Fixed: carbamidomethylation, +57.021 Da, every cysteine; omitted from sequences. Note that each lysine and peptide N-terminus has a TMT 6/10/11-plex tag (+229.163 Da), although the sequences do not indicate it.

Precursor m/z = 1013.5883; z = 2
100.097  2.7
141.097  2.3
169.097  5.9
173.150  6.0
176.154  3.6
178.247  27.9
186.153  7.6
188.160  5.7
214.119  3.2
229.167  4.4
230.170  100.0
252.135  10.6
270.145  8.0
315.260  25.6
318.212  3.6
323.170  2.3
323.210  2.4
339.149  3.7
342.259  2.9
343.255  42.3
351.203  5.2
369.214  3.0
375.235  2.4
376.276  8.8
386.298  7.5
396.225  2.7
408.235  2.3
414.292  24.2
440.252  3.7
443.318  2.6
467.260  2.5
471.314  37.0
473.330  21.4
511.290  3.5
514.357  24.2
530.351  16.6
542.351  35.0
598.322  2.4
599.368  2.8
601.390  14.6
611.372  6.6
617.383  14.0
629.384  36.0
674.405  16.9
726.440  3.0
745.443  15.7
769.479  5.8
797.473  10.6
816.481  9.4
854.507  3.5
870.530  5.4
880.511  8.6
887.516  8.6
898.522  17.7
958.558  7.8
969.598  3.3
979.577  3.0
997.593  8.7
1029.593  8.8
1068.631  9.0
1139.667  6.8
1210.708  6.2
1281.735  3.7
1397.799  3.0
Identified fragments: int(PA) (169.097), int(AAA) (214.119), cleaved tag (230.170), int(PAT-18) (252.135), int(PAT) (270.145), a1 (315.260), b1 (343.255), int(PATV) (369.214), y1 (376.276), a2 (386.298), b2 (414.292), int(PATVA) (440.252), a3 (443.318), b3 (471.314), y2 (473.330), int(PATVAA) (511.290), a4 (514.357), y3 (530.351), b4 (542.351), y4-18 (599.368), a5 (601.390), b5-18 (611.372), y4 (617.383), b5 (629.384), y5 (674.405), b6 (726.440), y6 (745.443), a7 (769.479), b7 (797.473), y7 (816.481), a8 (870.530), b8-18 (880.511), y8 (887.516), b8 (898.522), y9 (958.558), a9 (969.598), b9-18 (979.577), b9 (997.593), y10 (1029.593), b10 (1068.631), b11 (1139.667), b12 (1210.708), b13 (1281.735), y14 (1397.799)
Top hit: LAGASPATVAAAAAGSGPK 0.99
Mods: only the fixed ones; Chemical formula: C83[13C]8H154N22[15N]2O27; Precursor error: -0.2 ppm; Backbone bonds with an ion: 18 of 18; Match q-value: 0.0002; Species: Homo sapiens

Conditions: The sample under study is from Homo sapiens. Sample conditions: material: secretome (cell culture supernatant). Digested with trypsin. Instrument: Q Exactive.